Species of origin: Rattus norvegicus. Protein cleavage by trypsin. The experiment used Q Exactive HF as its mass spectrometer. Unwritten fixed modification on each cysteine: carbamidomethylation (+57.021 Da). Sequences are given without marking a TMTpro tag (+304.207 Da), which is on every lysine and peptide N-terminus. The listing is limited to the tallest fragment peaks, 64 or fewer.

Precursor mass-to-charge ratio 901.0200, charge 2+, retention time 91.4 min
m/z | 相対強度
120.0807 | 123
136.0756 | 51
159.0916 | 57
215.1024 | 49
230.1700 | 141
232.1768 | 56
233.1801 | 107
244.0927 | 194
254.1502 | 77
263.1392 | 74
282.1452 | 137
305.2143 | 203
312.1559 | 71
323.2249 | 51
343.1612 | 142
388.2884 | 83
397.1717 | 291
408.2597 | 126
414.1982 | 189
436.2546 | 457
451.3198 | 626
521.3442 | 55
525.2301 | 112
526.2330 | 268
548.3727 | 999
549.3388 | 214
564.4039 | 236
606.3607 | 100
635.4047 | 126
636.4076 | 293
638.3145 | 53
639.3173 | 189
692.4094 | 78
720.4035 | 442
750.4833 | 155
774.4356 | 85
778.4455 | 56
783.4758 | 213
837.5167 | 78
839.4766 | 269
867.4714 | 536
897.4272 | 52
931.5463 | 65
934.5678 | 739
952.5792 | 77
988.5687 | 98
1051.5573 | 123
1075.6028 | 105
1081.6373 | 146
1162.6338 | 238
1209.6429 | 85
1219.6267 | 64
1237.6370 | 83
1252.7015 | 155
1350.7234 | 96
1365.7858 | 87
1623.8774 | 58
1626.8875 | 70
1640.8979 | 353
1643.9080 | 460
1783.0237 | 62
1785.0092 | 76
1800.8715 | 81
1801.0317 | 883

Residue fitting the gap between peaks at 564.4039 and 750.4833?
The spacing comes out at 186.0794. That corresponds to tryptophan (W), residue mass 186.0793.

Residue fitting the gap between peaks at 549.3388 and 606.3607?
The observed gap, 57.0219, agrees with the residue mass of glycine (G), 57.0215.

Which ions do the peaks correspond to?
451.3198: y1 +K, 564.4039: y2 +L, 750.4833: y3 +W, 837.5167: y4 +S, 934.5678: y5 +P, 1081.6373: y6 +F, 1252.7015: y8 +GN, 1365.7858: y9 +I, 436.2546: b1 +M, 549.3388: b2 +I, 606.3607: b3 +G, 720.4035: b4 +N, 867.4714: b5 +F, 1051.5573: b7 +PS, 1237.6370: b8 +W, 1350.7234: b9 +L, 1219.6267: b8-H2O, 408.2597: a1, 521.3442: a2, 692.4094: a4, 839.4766: a5, 1209.6429: a8, 1801.0317: precursor, 120.0807: imm(F), 159.0916: imm(W), 305.2143: intact tag

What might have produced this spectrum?
MIGNFPSWLK
Probability: 0.99